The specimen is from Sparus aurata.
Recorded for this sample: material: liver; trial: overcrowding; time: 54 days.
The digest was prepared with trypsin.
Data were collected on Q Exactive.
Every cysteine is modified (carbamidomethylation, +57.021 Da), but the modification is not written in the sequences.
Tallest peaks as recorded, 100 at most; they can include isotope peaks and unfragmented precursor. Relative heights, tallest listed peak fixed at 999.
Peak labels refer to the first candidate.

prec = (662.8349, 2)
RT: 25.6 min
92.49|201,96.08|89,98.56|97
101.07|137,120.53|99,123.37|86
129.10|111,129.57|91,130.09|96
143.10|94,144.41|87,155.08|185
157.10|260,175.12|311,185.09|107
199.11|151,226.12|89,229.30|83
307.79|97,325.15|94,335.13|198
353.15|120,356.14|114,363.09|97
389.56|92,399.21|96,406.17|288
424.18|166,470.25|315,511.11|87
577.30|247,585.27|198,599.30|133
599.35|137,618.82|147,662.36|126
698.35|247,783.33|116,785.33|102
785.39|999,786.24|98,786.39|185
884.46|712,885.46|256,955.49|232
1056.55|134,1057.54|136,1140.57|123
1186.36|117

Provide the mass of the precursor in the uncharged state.
(m/z − 1.00728) × 2 = 1323.655 Da.

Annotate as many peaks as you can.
[(155.08, "internal-GP"), (175.12, "y1+"), (199.11, "internal-PT"), (353.15, "b4-NH3+"), (399.21, "y3+"), (424.18, "b5-NH3+"), (470.25, "y4+"), (577.30, "y11++"), (585.27, "y5+"), (698.35, "y6+"), (785.39, "y7+"), (786.39, "y7+ M+1"), (884.46, "y8+"), (885.46, "y8+ M+1"), (955.49, "y9+"), (1056.55, "y10+")]

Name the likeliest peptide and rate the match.
NGPTAVSIDASHR - almost certain